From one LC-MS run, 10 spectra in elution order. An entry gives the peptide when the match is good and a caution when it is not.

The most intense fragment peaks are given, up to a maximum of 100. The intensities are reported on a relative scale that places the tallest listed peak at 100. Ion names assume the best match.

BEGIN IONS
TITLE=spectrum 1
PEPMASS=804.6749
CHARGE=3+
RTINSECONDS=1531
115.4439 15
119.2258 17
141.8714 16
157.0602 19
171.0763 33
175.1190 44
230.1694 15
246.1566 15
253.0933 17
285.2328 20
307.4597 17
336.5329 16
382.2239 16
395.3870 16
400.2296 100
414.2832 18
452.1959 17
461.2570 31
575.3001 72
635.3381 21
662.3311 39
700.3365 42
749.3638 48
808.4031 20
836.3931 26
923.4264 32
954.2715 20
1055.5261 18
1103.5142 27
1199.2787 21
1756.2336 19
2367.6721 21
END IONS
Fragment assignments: {"175.1190": "y_1", "230.1694": "cleaved tag", "246.1566": "y_2", "400.2296": "y_4", "461.2570": "b_3", "575.3001": "b_4", "662.3311": "b_5", "700.3365": "y_8-H3PO4", "749.3638": "b_6", "808.4031": "a_7", "836.3931": "b_7", "923.4264": "b_8", "1103.5142": "y_13-H3PO4"}
Call: [+229.1629]-SSGNSSSSGSGSGSTSAGSSS[+79.9663]PGAR (confidence 70%) / [+229.1629]-SSGNSSSSGSGSGSTSAGSS[+79.9663]SPGAR (confidence 10%) / [+229.1629]-SSGNSSSSGSGSGSTSAGS[+79.9663]SSPGAR (confidence 10%)
Same sequence; the site is what is uncertain.
From protein: Aspartyl/asparaginyl beta-hydroxylase (ASPH, Q12797) | Position in protein: 9-33

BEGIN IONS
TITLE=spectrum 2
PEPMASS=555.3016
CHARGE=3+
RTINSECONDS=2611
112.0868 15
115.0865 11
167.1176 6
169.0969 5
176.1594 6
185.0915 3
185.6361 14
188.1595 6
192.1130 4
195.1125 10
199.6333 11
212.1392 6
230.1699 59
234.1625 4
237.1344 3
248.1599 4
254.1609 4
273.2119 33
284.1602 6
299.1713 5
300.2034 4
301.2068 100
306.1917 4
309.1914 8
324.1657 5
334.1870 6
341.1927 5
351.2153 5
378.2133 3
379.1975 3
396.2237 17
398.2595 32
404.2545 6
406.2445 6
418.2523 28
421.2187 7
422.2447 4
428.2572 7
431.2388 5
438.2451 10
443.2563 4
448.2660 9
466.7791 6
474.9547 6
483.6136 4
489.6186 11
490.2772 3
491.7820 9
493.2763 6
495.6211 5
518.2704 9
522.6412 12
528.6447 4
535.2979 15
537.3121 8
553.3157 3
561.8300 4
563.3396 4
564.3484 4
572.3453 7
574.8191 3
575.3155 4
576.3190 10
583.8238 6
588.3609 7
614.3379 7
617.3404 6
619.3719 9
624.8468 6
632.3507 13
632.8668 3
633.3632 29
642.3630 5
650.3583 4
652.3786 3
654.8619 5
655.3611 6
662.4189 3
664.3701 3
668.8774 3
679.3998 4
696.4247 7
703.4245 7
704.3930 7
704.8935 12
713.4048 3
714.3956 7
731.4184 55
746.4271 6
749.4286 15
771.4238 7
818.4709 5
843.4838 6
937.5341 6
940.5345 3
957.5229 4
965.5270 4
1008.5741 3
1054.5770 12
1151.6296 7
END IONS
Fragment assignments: {"112.0868": "imm R-NH3", "230.1699": "cleaved tag", "273.2119": "a_1", "284.1602": "y_3-H3PO4", "301.2068": "b_1", "341.1927": "int. PSR", "351.2153": "int. RPP", "379.1975": "int. PPPS", "398.2595": "b_2", "418.2523": "b_6(2+)", "438.2451": "int. PPSR", "448.2660": "int. RPPP", "466.7791": "b_7(2+)", "522.6412": "parent-H3PO4(3+)", "535.2979": "int. PPPSR", "537.3121": "y_5-H3PO4", "632.3507": "int. PPPSRP", "633.3632": "b_10-NH3(2+)", "679.3998": "b_5", "731.4184": "y_7-H3PO4", "818.4709": "b_6-NH3"}
Call: [+229.1629]-APPPSRPPPRPS[+79.9663]V (confidence 98%)
PTMs: a TMT 6/10/11-plex tag on the N-terminus and phosphorylation on S12 | Error: +1.2 ppm | From protein: Anthrax toxin receptor 1 (ANTXR1, Q9H6X2) | Position in protein: 552-564 | Residues whose order the peaks leave open: P3-S5, P8-V13

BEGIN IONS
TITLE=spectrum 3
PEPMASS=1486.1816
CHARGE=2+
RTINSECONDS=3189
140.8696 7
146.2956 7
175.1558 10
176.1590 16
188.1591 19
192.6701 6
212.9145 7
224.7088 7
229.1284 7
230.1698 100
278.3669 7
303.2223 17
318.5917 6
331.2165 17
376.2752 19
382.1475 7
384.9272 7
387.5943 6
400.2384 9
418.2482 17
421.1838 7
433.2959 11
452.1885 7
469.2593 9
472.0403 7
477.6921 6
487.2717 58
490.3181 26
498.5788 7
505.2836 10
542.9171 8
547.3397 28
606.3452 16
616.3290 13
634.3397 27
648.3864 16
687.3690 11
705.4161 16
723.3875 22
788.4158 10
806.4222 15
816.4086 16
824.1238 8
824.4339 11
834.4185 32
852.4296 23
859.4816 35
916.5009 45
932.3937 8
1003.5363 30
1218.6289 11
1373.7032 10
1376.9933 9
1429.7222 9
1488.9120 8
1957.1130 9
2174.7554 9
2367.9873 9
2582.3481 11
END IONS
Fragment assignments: {"230.1698": "cleaved tag", "303.2223": "a_1", "331.2165": "b_1", "376.2752": "y_1", "400.2384": "b_2-H2O", "418.2482": "b_2", "433.2959": "y_2", "487.2717": "b_3-H3PO4", "490.3181": "y_3", "547.3397": "y_4", "634.3397": "b_4-H3PO4", "648.3864": "y_5", "834.4185": "b_6-H3PO4", "859.4816": "y_8", "916.5009": "y_9", "932.3937": "b_6", "1003.5363": "y_10", "1218.6289": "y_13", "1429.7222": "y_16"}
Call: [+229.1629]-TSS[+79.9663]FAEPGGGGGGGGGGPGGSASGPGGTGGGK[+229.1629] (confidence 85%) / [+229.1629]-TS[+79.9663]SFAEPGGGGGGGGGGPGGSASGPGGTGGGK[+229.1629] (confidence 5%)
Same sequence; the site is what is uncertain.
PTMs: a TMT 6/10/11-plex tag on the N-terminus, phosphorylation on S3 and a TMT 6/10/11-plex tag on K32 | Error: -0.8 ppm | From protein: Glycogen synthase kinase-3 alpha (GSK3A, P49840) | Position in protein: 19-50 | Residues whose order the peaks leave open: S3-E6, P7-G16, G17-G19, G20-A22, P25-G27

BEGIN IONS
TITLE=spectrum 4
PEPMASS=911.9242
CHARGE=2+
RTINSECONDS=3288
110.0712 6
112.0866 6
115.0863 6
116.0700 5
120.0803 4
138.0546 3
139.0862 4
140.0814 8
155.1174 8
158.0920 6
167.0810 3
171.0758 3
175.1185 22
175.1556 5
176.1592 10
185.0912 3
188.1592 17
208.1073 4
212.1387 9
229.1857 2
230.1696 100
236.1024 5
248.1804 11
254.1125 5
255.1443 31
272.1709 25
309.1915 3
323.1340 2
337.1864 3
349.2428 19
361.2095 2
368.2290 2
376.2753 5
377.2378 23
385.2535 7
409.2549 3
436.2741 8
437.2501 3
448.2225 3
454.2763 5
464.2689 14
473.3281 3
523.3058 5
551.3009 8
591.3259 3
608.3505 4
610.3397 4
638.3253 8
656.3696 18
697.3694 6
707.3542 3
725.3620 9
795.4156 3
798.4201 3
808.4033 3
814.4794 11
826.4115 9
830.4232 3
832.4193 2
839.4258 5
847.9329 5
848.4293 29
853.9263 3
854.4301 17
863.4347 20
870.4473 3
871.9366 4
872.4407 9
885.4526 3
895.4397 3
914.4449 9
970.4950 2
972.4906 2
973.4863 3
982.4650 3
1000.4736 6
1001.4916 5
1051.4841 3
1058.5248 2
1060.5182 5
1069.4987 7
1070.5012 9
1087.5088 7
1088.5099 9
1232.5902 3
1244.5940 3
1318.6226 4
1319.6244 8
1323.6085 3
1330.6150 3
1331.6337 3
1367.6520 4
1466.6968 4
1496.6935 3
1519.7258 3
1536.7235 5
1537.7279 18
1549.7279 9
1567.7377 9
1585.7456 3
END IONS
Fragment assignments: {"112.0866": "imm R-NH3", "120.0803": "imm F", "158.0920": "y_1-NH3", "175.1185": "y_1", "230.1696": "cleaved tag", "255.1443": "y_2-NH3", "272.1709": "y_2", "349.2428": "a_1", "368.2290": "y_3-NH3", "377.2378": "b_1", "385.2535": "y_3", "436.2741": "a_2", "454.2763": "y_4-H2O", "464.2689": "b_2", "523.3058": "a_3", "551.3009": "b_3", "656.3696": "y_6", "697.3694": "a_5", "707.3542": "b_5-H2O", "725.3620": "b_5", "798.4201": "a_6", "808.4033": "b_6-H2O", "826.4115": "b_6", "895.4397": "b_7-H2O", "982.4650": "b_8-H2O", "1000.4736": "b_8", "1069.4987": "b_9-H3PO4", "1070.5012": "b_9-H3PO4 13C"}
Call: [+229.1629]-FSSSSTSSS[+79.9663]PSSLPR (confidence 65%) / [+229.1629]-FSSSSTS[+79.9663]SSPSSLPR (confidence 15%) / [+229.1629]-FSSSSTSSSPSS[+79.9663]LPR (confidence 10%)
Same sequence; the site is what is uncertain.
From protein: DNA damage-inducible transcript 4 protein (DDIT4, Q9NX09) | Position in protein: 8-22

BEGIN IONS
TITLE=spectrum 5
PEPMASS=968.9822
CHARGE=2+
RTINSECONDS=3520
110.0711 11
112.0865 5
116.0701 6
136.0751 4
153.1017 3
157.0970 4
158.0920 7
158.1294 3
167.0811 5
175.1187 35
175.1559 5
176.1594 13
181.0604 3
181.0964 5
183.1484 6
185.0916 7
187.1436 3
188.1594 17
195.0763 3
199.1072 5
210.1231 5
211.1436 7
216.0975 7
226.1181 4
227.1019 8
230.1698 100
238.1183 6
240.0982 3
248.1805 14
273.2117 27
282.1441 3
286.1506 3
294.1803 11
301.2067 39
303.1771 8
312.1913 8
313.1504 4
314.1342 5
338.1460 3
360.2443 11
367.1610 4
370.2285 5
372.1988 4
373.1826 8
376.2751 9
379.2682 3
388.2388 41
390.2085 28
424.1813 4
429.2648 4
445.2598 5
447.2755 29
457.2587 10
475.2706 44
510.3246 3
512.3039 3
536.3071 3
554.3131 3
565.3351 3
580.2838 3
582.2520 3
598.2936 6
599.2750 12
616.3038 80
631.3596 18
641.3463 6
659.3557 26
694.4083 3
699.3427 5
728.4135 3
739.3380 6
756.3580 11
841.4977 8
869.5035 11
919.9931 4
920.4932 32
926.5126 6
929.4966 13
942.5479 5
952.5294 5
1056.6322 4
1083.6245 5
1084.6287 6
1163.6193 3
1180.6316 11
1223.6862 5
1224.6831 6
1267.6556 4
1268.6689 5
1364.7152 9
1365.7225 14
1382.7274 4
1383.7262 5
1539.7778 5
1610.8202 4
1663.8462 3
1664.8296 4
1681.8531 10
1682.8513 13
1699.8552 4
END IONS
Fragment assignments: {"112.0865": "imm R-NH3", "157.0970": "int. SP-CO", "158.0920": "y_1-NH3", "167.0811": "int. SP-H2O", "175.1187": "y_1", "183.1484": "int. PL-CO", "185.0916": "int. SP", "199.1072": "int. PE-CO", "211.1436": "int. PL", "216.0975": "int. SQ", "227.1019": "int. PE", "230.1698": "cleaved tag", "273.2117": "a_1", "282.1441": "int. PSP", "286.1506": "y_2-NH3", "294.1803": "int. PLT-H2O", "301.2067": "b_1", "303.1771": "y_2", "312.1913": "int. PLT", "314.1342": "int. PES", "360.2443": "a_2", "370.2285": "b_2-H2O", "372.1988": "y_3-H2O", "373.1826": "y_3-NH3", "388.2388": "b_2", "390.2085": "y_3", "447.2755": "a_3", "457.2587": "b_3-H2O", "475.2706": "b_3", "554.3131": "b_4-H2O", "598.2936": "y_5-H2O", "599.2750": "y_5-NH3", "616.3038": "y_5", "631.3596": "a_5", "641.3463": "b_5-H2O", "659.3557": "b_5", "699.3427": "y_6-H3PO4", "756.3580": "y_7-H3PO4", "919.9931": "parent-H3PO4(2+)", "952.5294": "b_8-H2O", "1083.6245": "b_9", "1084.6287": "b_9 13C", "1180.6316": "y_11-H3PO4", "1223.6862": "b_11-H3PO4", "1224.6831": "b_11-H3PO4 13C", "1267.6556": "y_12-H3PO4", "1268.6689": "y_12-H3PO4 13C", "1364.7152": "y_13-H3PO4", "1365.7225": "y_13-H3PO4 13C"}
Call: [+229.1629]-ASSPSPLTIGT[+79.9663]PESQR (confidence 99%)
PTMs: a TMT 6/10/11-plex tag on the N-terminus and phosphorylation on T11 | Error: -0.4 ppm | From protein: mRNA-decapping enzyme 1A (DCP1A, Q9NPI6) | Position in protein: 521-536 | Residues whose order the peaks leave open: P4-S5, P6-I9, G10-T11, P12-E13

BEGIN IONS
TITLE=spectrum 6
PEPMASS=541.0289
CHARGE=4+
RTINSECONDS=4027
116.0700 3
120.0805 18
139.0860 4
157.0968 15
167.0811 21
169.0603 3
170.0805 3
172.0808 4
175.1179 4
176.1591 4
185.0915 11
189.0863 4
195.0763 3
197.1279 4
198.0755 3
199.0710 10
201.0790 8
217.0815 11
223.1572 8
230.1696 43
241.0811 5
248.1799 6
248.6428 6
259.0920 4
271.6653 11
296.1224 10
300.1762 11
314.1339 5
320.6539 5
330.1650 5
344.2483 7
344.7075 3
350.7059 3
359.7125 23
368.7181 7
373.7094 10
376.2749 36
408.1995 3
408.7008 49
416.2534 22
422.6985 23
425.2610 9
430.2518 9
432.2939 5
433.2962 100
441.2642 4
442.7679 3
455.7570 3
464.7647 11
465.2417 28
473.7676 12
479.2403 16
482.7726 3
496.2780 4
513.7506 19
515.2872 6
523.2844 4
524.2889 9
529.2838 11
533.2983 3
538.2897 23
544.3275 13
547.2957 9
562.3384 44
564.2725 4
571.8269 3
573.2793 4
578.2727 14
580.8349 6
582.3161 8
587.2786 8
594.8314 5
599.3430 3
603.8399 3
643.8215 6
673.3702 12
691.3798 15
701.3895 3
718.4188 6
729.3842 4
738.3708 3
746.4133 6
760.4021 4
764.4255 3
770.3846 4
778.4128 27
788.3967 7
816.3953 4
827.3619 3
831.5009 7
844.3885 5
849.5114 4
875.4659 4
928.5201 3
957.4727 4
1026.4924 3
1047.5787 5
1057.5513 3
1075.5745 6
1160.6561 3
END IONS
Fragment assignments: {"120.0805": "imm F", "157.0968": "int. PS-CO", "167.0811": "int. PS-H2O", "185.0915": "int. PS", "189.0863": "int. SE-CO", "199.0710": "int. SE-H2O", "217.0815": "int. SE", "230.1696": "cleaved tag", "241.0811": "int. EE-H2O", "259.0920": "int. EE", "271.6653": "b_3-H3PO4(2+)", "296.1224": "int. PSE-H2O", "300.1762": "b_4-H3PO4(2+)", "314.1339": "int. PSE", "320.6539": "b_3(2+)", "330.1650": "int. ISE", "373.7094": "b_5-H3PO4(2+)", "376.2749": "y_1", "422.6985": "b_5(2+)", "430.2518": "b_6-H3PO4(2+)", "433.2962": "y_2", "473.7676": "b_7-H3PO4(2+)", "479.2403": "b_6(2+)", "513.7506": "b_7-H2O(2+)", "538.2897": "b_8-H3PO4(2+)", "544.3275": "y_3-H2O", "562.3384": "y_3", "578.2727": "b_8-H2O(2+)", "587.2786": "b_8(2+)", "594.8314": "b_9-H3PO4(2+)", "599.3430": "b_4-H3PO4", "643.8215": "b_9(2+)", "673.3702": "y_4-H2O", "691.3798": "y_4", "746.4133": "b_5-H3PO4", "760.4021": "y_5-H2O", "778.4128": "y_5", "816.3953": "a_5", "827.3619": "b_5-NH3", "844.3885": "b_5", "875.4659": "y_6", "957.4727": "b_6", "1026.4924": "b_7-H2O", "1075.5745": "b_8-H3PO4"}
Call: [+229.1629]-RSS[+79.9663]GFISELPSEEGK[+229.1629] (confidence 60%) / [+229.1629]-RS[+79.9663]SGFISELPSEEGK[+229.1629] (confidence 35%)
Same sequence; the site is what is uncertain.
From protein: F-actin-uncapping protein LRRC16A (CARMIL1, Q5VZK9) | Position in protein: 966-980

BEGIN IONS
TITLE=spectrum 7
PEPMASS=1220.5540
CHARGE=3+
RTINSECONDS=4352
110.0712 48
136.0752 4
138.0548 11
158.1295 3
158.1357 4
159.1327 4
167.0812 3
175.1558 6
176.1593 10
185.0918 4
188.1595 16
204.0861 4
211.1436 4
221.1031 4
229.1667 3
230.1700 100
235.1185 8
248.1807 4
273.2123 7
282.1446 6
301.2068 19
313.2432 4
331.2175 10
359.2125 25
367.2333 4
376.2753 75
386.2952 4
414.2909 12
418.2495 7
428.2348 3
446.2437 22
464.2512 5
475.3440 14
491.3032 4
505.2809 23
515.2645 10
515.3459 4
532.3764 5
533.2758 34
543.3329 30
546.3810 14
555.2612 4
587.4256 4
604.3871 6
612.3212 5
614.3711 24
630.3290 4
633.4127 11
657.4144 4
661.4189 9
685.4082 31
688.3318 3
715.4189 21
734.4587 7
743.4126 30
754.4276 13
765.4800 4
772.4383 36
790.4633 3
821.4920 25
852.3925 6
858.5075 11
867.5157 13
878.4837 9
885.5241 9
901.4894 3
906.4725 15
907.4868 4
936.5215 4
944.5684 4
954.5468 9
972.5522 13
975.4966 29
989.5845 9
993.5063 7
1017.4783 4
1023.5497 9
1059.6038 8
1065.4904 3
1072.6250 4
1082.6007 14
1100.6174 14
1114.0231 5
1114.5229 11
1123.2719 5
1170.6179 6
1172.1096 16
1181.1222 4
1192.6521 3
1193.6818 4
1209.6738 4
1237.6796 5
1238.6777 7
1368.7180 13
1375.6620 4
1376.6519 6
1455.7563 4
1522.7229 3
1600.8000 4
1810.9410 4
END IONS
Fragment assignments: {"110.0712": "imm H", "230.1700": "cleaved tag", "273.2123": "a_1", "301.2068": "b_1", "376.2753": "y_1", "386.2952": "a_2", "414.2909": "b_2", "532.3764": "y_2", "543.3329": "b_3", "614.3711": "b_4", "657.4144": "a_5", "661.4189": "y_3", "685.4082": "b_5", "688.3318": "y_9-H3PO4(2+)", "754.4276": "b_6-H2O", "772.4383": "b_6", "790.4633": "y_4", "867.5157": "b_7-H2O", "885.5241": "b_7", "901.4894": "y_5-H2O", "954.5468": "b_8-H2O", "972.5522": "b_8", "1072.6250": "a_9", "1082.6007": "b_9-H2O", "1100.6174": "b_9", "1209.6738": "a_10", "1237.6796": "b_10", "1238.6777": "b_10 13C", "1375.6620": "y_9-H3PO4"}
Call: [+229.1629]-ALEAASLSQHPPS[+79.9663]LC[+57.0215]ISDS[+79.9663]EEEEEERK[+229.1629] (confidence 65%) / [+229.1629]-ALEAASLSQHPPSLC[+57.0215]IS[+79.9663]DS[+79.9663]EEEEEERK[+229.1629] (confidence 30%)
Same sequence; the site is what is uncertain.
From protein: Ribosomal RNA-processing protein 8 (RRP8, O43159) | Position in protein: 46-72

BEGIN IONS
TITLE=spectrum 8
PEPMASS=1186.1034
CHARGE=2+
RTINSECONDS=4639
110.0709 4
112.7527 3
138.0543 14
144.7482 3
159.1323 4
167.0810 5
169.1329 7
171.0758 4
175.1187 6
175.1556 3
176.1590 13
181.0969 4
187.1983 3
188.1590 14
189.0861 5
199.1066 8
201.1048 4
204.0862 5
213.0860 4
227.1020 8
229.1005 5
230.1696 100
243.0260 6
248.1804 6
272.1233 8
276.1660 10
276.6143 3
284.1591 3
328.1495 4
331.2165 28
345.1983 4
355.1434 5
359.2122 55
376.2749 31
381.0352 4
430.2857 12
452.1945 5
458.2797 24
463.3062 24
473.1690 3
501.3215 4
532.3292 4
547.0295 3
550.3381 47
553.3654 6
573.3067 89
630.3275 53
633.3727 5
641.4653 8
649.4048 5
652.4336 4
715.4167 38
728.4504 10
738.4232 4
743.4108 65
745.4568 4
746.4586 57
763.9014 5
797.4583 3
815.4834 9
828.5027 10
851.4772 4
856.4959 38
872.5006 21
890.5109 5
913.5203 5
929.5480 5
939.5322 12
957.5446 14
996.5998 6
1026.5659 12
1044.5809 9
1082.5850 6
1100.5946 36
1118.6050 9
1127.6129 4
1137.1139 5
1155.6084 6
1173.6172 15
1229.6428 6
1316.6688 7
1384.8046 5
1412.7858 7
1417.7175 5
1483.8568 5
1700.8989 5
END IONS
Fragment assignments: {"171.0758": "int. TS-H2O", "189.0861": "int. TS", "199.1066": "int. EP-CO", "201.1048": "int. PM-CO", "227.1020": "int. EP", "229.1005": "int. PM", "230.1696": "cleaved tag", "272.1233": "int. VDG", "284.1591": "int. PVS", "331.2165": "a_1", "359.2122": "b_1", "376.2749": "y_1", "430.2857": "a_2", "458.2797": "b_2", "463.3062": "y_2", "532.3292": "y_3-H2O", "550.3381": "y_3", "573.3067": "b_3", "630.3275": "b_4", "649.4048": "y_4", "715.4167": "a_5", "728.4504": "y_5-H2O", "743.4108": "b_5", "746.4586": "y_5", "815.4834": "y_6-H3PO4", "828.5027": "a_6", "856.4959": "b_6", "872.5006": "y_7-H3PO4", "929.5480": "a_7", "939.5322": "b_7-H2O", "957.5446": "b_7", "1026.5659": "b_8-H2O", "1044.5809": "b_8", "1100.5946": "y_9-H3PO4", "1137.1139": "parent-H3PO4(2+)", "1155.6084": "b_9-H2O", "1173.6172": "b_9", "1229.6428": "y_10-H3PO4", "1316.6688": "y_11-H3PO4", "1417.7175": "y_12-H3PO4", "1700.8989": "y_15-H3PO4"}
Call: [+229.1629]-EVDGLLTSEPMGS[+79.9663]PVSSK[+229.1629] (confidence 90%)
PTMs: a TMT 6/10/11-plex tag on the N-terminus, phosphorylation on S13 and a TMT 6/10/11-plex tag on K18 | Error: +5.4 ppm | From protein: Ataxin-2-like protein (ATXN2L, Q8WWM7) | Position in protein: 582-599 | Residues whose order the peaks leave open: P10-S13

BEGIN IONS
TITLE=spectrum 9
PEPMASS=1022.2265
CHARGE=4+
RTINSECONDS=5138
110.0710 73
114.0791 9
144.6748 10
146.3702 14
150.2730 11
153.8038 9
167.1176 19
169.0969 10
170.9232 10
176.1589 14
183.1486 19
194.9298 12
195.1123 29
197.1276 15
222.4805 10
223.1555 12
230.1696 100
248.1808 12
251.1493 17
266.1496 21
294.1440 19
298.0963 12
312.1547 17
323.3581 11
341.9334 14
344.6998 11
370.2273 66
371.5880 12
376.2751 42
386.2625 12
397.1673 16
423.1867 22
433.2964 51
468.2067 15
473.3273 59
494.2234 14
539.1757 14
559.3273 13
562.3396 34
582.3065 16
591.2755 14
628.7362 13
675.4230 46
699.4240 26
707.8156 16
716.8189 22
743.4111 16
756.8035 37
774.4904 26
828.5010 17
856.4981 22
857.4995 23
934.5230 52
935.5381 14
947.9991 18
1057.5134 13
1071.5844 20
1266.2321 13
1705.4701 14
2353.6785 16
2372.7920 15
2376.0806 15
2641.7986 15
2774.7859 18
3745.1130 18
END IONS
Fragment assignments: {"110.0710": "imm H", "230.1696": "cleaved tag", "370.2273": "b_2-H3PO4", "376.2751": "y_1", "397.1673": "int. HC[+57.0215]V", "433.2964": "y_2", "468.2067": "b_2", "494.2234": "int. PPPSD", "562.3396": "y_3", "582.3065": "b_4-H3PO4", "591.2755": "int. PPPPSD", "675.4230": "y_4", "756.8035": "b_12-H3PO4(2+)", "774.4904": "y_5", "934.5230": "y_6", "1071.5844": "y_7"}
Call: [+229.1629]-AS[+79.9663]PDSSSC[+57.0215]GERS[+79.9663]PPPPPPPPSDEALLHC[+57.0215]VLEGK[+229.1629] (confidence 60%) / [+229.1629]-AS[+79.9663]PDS[+79.9663]SSC[+57.0215]GERSPPPPPPPPSDEALLHC[+57.0215]VLEGK[+229.1629] (confidence 10%) / [+229.1629]-AS[+79.9663]PDSS[+79.9663]SC[+57.0215]GERSPPPPPPPPSDEALLHC[+57.0215]VLEGK[+229.1629] (confidence 10%) / [+229.1629]-AS[+79.9663]PDSSS[+79.9663]C[+57.0215]GERSPPPPPPPPSDEALLHC[+57.0215]VLEGK[+229.1629] (confidence 5%) / another sequence or form (confidence 15%)
Same sequence; the site is what is uncertain.
From protein: Leucine zipper putative tumor suppressor 2 (LZTS2, Q9BRK4) | Position in protein: 300-332

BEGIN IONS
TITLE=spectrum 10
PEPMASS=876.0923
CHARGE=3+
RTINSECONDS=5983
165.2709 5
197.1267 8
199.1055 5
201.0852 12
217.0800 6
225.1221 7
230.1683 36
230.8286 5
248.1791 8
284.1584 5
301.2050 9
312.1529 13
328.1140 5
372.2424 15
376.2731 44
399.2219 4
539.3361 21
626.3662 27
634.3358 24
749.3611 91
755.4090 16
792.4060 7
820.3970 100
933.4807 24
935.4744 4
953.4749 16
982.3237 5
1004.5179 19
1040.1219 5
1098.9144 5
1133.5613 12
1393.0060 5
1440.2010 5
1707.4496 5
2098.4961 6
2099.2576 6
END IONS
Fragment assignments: {"201.0852": "int. AE", "217.0800": "int. DT", "230.1683": "cleaved tag", "301.2050": "b_1", "372.2424": "b_2", "376.2731": "y_1", "539.3361": "y_2", "626.3662": "y_3", "634.3358": "b_4", "749.3611": "b_5", "755.4090": "y_4", "792.4060": "a_6", "820.3970": "b_6", "933.4807": "b_7", "953.4749": "y_6-H3PO4", "1004.5179": "b_8", "1133.5613": "b_9"}
Call: [+229.1629]-AAFDDAIAELDTLS[+79.9663]EESYK[+229.1629] (confidence 95%) / [+229.1629]-AAFDDAIAELDT[+79.9663]LSEESYK[+229.1629] (confidence 5%)
Same sequence; the site is what is uncertain.
PTMs: a TMT 6/10/11-plex tag on the N-terminus, phosphorylation on S14 and a TMT 6/10/11-plex tag on K19 | Error: +1.8 ppm | From protein: 14-3-3 protein epsilon (YWHAE, P62258) | Position in protein: 197-215 | Residues whose order the peaks leave open: F3-D4, L10-E15

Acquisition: This one is from Homo sapiens. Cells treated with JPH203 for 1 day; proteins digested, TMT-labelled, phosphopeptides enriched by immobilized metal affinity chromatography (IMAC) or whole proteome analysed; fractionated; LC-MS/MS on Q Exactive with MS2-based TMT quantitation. Experimental condition: strain: KKU-100; material: biliary tract cancer cells; extract: IMAC phosphopeptide enrichment. Cleaved with trypsin. Instrument for these spectra: Q Exactive.